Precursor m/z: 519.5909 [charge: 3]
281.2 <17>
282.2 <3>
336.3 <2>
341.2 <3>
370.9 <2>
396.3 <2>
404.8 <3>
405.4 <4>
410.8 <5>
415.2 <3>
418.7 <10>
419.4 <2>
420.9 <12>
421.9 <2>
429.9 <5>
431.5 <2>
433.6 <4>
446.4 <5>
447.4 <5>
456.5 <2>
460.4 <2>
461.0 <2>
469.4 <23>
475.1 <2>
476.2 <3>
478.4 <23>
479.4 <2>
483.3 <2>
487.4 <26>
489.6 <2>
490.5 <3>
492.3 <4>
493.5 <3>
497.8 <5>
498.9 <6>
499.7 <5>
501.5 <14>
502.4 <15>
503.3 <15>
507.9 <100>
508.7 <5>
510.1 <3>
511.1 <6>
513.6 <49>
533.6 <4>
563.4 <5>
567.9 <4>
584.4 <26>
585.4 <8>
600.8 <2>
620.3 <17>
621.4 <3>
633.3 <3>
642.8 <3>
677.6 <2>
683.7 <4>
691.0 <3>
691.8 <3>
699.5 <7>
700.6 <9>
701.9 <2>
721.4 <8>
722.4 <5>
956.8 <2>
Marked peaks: y3 at 405.4 | y4 at 492.3 | y5 at 563.4 | y6 at 620.3 | y7 at 721.4 | y9^2 at 487.4 | b3 at 341.2 | b5 at 584.4 | b6 at 699.5 | b7^2 at 418.7 | b9^2 at 497.8 | y8-H2O^2 at 420.9 | y9-H2O^2 at 478.4 | b4 or b8^2 at 469.4 | precursor-H2O^3 at 513.6 | b5 M+1 at 585.4 | y6 M+1 at 621.4 | y7 M+1 at 722.4
Sequence: RLAQDDHTGASMVR (prob. 0.99)
Calculated mass: 1555.7525 Da
Backbone bonds with an ion: 8 of 13
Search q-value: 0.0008
Measured neutral mass: 1555.751 Da
Order not shown by the fragments: R1-A3, Q4-D5, M12-R14

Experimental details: The study's record names Bathymodiolus thermophilus and Bathymodiolus azoricus. Enzyme: trypsin. MS2 resolution: low (0.5 m/z tolerance).